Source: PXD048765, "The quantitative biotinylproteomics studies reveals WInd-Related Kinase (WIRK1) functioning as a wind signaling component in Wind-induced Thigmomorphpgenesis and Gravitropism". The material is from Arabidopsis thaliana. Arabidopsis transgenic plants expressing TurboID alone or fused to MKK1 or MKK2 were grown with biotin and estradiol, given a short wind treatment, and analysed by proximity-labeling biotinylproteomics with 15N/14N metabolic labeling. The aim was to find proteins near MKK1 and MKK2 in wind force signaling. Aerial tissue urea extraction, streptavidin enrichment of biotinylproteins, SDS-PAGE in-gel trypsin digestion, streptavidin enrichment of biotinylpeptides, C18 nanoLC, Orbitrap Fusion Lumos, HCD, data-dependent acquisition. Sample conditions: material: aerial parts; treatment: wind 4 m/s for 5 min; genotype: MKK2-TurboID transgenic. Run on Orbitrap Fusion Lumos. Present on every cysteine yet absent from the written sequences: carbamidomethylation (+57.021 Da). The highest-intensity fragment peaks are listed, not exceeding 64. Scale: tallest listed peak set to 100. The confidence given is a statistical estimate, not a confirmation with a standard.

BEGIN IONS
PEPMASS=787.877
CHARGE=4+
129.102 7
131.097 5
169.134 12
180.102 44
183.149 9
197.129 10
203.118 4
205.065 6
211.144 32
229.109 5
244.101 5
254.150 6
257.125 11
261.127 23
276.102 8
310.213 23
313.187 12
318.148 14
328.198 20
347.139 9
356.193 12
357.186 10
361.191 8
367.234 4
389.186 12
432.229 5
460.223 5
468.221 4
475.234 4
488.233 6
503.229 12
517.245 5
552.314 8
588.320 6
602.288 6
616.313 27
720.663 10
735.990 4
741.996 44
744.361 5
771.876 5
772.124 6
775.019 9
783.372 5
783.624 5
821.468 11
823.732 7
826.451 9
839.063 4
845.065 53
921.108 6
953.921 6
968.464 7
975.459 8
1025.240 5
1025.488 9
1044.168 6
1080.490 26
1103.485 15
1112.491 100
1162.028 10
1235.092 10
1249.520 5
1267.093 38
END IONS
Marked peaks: -
Peptide call: no reliable match